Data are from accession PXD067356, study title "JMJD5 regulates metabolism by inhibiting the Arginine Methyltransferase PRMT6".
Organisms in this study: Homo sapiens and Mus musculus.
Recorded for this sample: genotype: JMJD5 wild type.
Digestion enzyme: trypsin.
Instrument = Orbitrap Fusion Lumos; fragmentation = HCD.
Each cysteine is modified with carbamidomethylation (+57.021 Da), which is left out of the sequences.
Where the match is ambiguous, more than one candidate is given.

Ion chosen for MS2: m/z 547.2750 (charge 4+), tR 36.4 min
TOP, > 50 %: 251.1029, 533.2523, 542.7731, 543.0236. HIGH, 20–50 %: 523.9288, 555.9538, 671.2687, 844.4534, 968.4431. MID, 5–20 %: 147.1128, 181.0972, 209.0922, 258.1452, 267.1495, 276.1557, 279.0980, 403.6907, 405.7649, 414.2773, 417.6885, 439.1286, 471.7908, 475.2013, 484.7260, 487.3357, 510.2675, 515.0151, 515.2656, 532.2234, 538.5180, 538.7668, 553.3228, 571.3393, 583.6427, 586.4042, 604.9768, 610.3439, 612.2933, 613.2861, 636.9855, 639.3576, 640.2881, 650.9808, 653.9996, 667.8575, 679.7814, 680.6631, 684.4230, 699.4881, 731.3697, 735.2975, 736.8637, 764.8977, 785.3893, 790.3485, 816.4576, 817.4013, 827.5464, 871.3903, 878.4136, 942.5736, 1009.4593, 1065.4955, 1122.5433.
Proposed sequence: EPFFHGHDNYDQLVRIAK 99%
Formula: C100H144N28O28
Calculated mass: 2185.0705 Da
Error: +0.2 ppm
Backbone bonds with an ion: 14 of 17
Ions assigned:
y1 147.11
b2-H2O 209.09
y7-NH3++ 405.76
y7++ 414.28
b7-H2O++ 417.69
y8++ 471.79
b8-H2O++ 475.20
y4 487.34
y13+++ 510.27
y17++++ 515.02
y17++++ 13C 515.27
b9-H2O++ 532.22
precursor-H2O++++ 542.77
precursor-NH3++++ 543.02
y9++ 553.32
y14+++ 555.95
y5 586.40
y15+++ 604.98
y10++ 610.34
b5-H2O 640.29
y16+++ 654.00
y11++ 667.86
b11-H2O++ 671.27
b17+++ 680.66
y6 699.49
b12-H2O++ 735.30
y13++ 764.90
y7 827.55
y8 942.57
Apparently also in the isolation window: DYCIARVMLPPGAQHSDEK [z=4] - y2 276.16, b2 279.10, b3 439.13, y8 871.39, b7 878.41, y9 968.44, b8 1009.46, y10 1065.50, b9 1122.54